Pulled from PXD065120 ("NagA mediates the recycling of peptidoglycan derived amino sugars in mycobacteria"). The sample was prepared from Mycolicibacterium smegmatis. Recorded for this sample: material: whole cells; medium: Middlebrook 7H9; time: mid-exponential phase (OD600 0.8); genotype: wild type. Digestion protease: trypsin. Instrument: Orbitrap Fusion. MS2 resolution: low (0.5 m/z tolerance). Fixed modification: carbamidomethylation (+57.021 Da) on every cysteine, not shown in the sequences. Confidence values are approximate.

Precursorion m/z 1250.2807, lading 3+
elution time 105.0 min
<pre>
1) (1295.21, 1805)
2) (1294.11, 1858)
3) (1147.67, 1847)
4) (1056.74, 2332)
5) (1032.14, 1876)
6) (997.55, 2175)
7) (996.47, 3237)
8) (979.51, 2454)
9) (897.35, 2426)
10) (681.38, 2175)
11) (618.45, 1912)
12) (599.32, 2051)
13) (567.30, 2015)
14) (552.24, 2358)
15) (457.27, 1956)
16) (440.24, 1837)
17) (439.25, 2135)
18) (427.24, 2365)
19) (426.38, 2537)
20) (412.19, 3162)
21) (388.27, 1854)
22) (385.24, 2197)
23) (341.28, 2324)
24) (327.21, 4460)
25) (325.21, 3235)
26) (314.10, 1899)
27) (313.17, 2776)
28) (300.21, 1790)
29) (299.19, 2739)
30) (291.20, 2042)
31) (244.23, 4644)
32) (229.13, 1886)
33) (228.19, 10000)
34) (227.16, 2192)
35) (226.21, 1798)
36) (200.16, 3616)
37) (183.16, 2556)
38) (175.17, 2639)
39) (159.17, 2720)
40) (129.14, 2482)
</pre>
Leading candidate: GGIVLGTGDLSEIALGWSTYGVGDQMSHYNVNGGVPK
Match confidence: 60%
Lower-ranked matches: none close
Measured neutral mass: 3747.820 Da
Assignments: y2+ 244.23, y5+ 457.27, b3+ 228.19, b4+ 327.21, b20++ 996.47, y1-H2O+ 129.14, y2-H2O+ 226.21, y2-NH3+ 227.16, y3-H2O+ 325.21, y5-H2O+ 439.25, a3+ 200.16, a4+ 299.19, Imm-W 159.17